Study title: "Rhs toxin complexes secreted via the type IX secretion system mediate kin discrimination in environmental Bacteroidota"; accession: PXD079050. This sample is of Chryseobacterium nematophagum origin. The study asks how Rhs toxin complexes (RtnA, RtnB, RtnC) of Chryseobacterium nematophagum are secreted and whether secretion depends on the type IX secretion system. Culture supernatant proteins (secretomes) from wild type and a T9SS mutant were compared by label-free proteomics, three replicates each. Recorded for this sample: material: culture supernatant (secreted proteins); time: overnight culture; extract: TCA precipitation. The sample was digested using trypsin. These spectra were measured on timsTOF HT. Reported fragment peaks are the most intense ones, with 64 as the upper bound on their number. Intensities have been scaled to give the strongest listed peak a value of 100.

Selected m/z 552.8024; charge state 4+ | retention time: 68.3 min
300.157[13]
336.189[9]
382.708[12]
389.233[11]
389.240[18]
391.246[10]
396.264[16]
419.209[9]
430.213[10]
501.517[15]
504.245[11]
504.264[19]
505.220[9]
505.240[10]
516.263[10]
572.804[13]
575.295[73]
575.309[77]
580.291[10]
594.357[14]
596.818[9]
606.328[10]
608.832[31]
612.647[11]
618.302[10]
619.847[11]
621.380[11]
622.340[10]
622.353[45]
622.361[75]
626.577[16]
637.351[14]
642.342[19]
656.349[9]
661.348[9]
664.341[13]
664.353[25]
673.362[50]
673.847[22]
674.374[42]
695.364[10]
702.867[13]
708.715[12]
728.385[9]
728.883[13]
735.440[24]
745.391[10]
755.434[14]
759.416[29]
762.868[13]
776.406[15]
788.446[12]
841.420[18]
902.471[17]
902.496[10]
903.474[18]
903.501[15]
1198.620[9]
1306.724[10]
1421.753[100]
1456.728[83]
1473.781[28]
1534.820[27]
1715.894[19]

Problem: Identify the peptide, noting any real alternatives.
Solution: KPGIPELQEWKDLVADLEK
P(correct): 99%
Close rivals: none

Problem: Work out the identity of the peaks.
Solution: int ADL = 300.157; y3 = 389.240; b4 = 396.264; int WKD = 430.213; y4 = 504.264; y5 = 575.309; y10^2+ = 608.832; b6 = 622.353; y6-18 = 656.349; y11-18^2+ = 664.353; y11^2+ = 673.362; y6 = 674.374; b12-17^2+ = 702.867; y12-18^2+ = 728.385; y12-17^2+ = 728.883; b7 = 735.440; b13-17^2+ = 759.416; y8 = 902.471; y8 M+1 = 903.474; b11 = 1306.724; b12 = 1421.753; y12-17 = 1456.728; y12 = 1473.781; b13 = 1534.820; y14 = 1715.894

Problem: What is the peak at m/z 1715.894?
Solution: Ion y14 is the peak at m/z 1715.894: the last 14 residues (ELQEWKDLVADLEK), charge 1+.

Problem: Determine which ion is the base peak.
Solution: m/z 1421.753, ion b12, the first 12 residues (KPGIPELQEWKD), charge 1+.

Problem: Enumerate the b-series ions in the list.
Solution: b4, b6, b7, b11, b12 and b13.